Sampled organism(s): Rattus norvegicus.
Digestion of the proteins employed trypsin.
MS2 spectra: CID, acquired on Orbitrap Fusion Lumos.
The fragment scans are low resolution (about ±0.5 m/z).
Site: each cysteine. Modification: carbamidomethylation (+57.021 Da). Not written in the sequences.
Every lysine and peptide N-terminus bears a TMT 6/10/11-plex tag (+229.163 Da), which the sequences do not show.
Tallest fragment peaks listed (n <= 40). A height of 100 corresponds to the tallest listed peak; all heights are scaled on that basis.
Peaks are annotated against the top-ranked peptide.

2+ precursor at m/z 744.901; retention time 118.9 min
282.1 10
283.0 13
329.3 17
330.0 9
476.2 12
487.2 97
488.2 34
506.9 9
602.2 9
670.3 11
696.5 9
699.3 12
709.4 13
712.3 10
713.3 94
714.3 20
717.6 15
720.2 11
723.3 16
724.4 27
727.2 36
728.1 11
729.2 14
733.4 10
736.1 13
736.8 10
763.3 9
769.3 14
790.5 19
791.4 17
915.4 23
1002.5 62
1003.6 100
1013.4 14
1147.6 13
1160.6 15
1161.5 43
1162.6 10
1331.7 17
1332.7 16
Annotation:
487.2	y5
602.2	y6
699.3	y7
1013.4	y10
1160.6	y11
329.3	b1
476.2	b2
790.5	b5
1002.5	b7
736.1	precursor-H2O^2
488.2	y5 M+1
Hits:
* VFVTNPDGSPAR (tentative)